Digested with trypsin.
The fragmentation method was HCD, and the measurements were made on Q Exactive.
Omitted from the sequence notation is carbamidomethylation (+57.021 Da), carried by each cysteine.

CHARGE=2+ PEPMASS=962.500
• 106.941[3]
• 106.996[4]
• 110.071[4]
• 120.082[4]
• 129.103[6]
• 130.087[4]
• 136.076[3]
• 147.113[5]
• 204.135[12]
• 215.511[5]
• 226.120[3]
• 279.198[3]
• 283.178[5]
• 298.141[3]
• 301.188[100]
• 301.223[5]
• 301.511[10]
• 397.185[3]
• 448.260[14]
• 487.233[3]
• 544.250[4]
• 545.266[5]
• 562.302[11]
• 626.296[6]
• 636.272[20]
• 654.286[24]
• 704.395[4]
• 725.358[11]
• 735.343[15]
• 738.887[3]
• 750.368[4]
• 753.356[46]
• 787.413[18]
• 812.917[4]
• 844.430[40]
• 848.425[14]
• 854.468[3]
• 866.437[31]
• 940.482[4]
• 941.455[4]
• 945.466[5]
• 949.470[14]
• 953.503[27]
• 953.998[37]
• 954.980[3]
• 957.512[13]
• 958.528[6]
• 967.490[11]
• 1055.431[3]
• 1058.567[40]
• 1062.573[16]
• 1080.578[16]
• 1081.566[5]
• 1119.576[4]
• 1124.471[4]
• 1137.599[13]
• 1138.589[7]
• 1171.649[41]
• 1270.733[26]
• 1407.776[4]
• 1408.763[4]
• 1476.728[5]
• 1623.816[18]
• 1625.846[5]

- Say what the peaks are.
  y3 301.188, b7 753.356, y11 1171.649, y8 844.430, y10 1058.567, p-NH3++ 953.998, b8 866.437, p-H2O++ 953.503, y12 1270.733, b6 654.286, b6-H2O 636.272, b15 1623.816, y7 787.413, b10 1080.578, b10-H2O 1062.573, b7-H2O 735.343, b9-H2O 949.470, y4 448.260, b8-H2O 848.425, b11 1137.599, y9 957.512, y2 204.135, b9 967.490, y5 562.302, a7 725.358, y1-H2O 129.103, a6 626.296, y1 147.113, y3-H2O 283.178, b14 1476.728, y5-NH3 545.266, y13++ 704.395, y13 1407.776, imm(H) 110.071, imm(F) 120.082, b11-H2O 1119.576, y1-NH3 130.087, y9-NH3 940.482, int. PQNF 487.233, b14++ 738.887, int. PQ 226.120, y16++ 854.468, int. GPQN 397.185, b3-H2O 298.141

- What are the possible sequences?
  ESVNSHVITLGPQNFPGK (high)